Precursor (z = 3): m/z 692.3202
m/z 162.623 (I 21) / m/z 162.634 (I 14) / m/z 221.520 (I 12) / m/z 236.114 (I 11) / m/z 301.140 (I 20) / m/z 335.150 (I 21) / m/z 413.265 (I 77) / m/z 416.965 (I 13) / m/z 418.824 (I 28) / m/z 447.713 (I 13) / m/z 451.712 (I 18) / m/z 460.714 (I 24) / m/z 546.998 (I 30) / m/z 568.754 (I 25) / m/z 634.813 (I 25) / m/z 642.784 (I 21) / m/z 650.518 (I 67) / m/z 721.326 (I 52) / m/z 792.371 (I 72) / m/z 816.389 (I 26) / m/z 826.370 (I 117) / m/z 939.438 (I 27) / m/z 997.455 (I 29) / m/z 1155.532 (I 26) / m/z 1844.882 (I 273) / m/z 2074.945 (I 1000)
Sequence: DDGRPGVEITDQAEKEC(+57.02)R (fairly high, 90%)
Intensity explained: 82%; Backbone bonds with an ion: 8 of 17; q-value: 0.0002; Protein match: Dihydropyrimidinase-related protein 1 (crmp1, A0A6P6JJL6); Position in protein: 93-110; Observed mass: 2073.939 Da
Assignments: 335.150 is y(2), 451.712 is y(7)-H2O^2, 460.714 is y(7)^2, 568.754 is y(9)^2, 721.326 is y(5), 792.371 is y(6), 816.389 is y(14)^2, 826.370 is b(8), 939.438 is b(9), 1155.532 is b(11), 1844.882 is y(16), 2074.945 is p

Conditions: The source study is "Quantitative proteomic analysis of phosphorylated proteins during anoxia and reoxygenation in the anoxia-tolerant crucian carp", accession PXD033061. Material from Carassius carassius was analysed. Sample details: material: brain; extract: phosphopeptides (TiO2 enrichment). Protein digestion was performed with trypsin. Instrument for these spectra: Q Exactive.